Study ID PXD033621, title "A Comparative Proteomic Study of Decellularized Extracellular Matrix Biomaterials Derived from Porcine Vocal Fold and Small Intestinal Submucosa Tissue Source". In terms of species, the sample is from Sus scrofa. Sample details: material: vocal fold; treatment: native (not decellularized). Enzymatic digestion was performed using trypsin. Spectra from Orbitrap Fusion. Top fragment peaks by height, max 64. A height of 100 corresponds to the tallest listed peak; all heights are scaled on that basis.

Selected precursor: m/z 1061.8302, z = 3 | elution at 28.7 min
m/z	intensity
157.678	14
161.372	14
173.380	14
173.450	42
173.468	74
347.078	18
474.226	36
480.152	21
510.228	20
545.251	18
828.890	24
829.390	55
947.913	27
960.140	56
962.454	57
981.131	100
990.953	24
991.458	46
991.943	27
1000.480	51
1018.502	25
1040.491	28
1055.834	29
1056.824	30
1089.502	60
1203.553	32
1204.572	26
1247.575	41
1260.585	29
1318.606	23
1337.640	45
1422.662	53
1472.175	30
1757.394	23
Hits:
  GGAGPP(ox)GPEGGKGPAGP(ox)PGPP(ox)GAAGTP(ox)GLQGM(ox)P(ox)GER [0.15]
  GGAGPP(ox)GPEGGKGPAGPP(ox)GP(ox)PGAAGTP(ox)GLQGM(ox)P(ox)GER [0.15]
Neutral mass: 3182.469 Da
Fragment assignments, assuming the first:
474.226 → y4
510.228 → b7
545.251 → y10^2
828.890 → y17^2
962.454 → y20^2
990.953 → y21^2
991.458 → y21^2 isotope
1040.491 → precursor-CH4SO^3
1055.834 → precursor-H2O^3
1089.502 → y10
1203.553 → b15
1247.575 → y12
1260.585 → b16
1318.606 → y13
1337.640 → y29^2
1422.662 → y31^2